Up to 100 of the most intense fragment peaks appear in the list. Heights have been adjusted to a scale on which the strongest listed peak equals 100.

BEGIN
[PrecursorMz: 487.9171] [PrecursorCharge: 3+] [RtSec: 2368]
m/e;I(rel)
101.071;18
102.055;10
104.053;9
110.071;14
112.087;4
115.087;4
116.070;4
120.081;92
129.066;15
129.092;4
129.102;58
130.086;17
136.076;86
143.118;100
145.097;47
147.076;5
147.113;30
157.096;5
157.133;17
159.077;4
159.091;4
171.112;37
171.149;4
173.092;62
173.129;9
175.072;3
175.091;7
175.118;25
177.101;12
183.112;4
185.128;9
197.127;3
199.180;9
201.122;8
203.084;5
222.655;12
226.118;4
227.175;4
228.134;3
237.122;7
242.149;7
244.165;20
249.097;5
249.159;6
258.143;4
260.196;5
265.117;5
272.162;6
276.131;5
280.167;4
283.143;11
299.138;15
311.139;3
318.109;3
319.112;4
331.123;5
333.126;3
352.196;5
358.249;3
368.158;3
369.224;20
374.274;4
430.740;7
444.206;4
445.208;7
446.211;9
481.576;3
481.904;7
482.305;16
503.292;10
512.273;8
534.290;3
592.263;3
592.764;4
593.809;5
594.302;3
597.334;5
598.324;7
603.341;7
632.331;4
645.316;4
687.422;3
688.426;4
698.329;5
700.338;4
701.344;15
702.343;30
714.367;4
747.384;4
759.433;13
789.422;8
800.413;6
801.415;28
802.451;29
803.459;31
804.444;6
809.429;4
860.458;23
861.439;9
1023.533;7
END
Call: AGFYYTGVNDKVK - confident
Modified residues: none
Chemical formula: C68H100N16O20
Error: -0.3 ppm
Observed mass: 1460.729 Da
Fragment annotation:
101.071	a2
120.081	Imm-F
129.066	b2
129.102	y1-H2O
130.086	y1-NH3
136.076	Imm-Y
147.113	y1
258.143	internal TGV
276.131	b3
368.158	internal GFY
374.274	y3
430.740	y8++
481.904	prec-H2O+++
512.273	y9++
593.809	y10++
603.341	y5
759.433	y7
1023.533	y9

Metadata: The sample originates from Homo sapiens. Sample conditions: strain: HEK293; material: cell lysate; extract: GFP-Trap affinity pull-down. Proteins were proteolysed with trypsin. Fragment spectra were generated by HCD and measured on Q Exactive HF-X.